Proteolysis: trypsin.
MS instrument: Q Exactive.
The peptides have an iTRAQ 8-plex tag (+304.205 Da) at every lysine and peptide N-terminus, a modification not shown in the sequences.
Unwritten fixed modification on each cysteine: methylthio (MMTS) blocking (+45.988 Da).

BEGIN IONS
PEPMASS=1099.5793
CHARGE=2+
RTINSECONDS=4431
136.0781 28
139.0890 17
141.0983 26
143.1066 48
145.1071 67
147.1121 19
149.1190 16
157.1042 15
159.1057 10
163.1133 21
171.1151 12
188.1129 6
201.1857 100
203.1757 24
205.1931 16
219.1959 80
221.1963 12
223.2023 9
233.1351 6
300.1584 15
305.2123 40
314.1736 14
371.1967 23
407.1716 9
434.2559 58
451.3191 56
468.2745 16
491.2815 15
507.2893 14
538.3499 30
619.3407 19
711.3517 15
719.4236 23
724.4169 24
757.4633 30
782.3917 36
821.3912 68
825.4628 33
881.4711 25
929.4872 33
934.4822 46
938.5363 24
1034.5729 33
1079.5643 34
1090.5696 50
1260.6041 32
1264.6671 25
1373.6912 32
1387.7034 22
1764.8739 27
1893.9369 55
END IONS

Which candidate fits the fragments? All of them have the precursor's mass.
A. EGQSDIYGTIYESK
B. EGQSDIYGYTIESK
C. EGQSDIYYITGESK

Selected: C, EGQSDIYYITGESK.

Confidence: very high, 99%
Matched peaks: 451.3191 y1; 538.3499 y2; 724.4169 y4; 825.4628 y5; 938.5363 y6; 1264.6671 y8; 1764.8739 y13; 434.2559 b1; 491.2815 b2; 619.3407 b3; 821.3912 b5; 934.4822 b6; 1260.6041 b8; 1373.6912 b9; 1090.5696 precursor-H2O²⁺; 136.0781 immonium Y; 305.2123 cleaved tag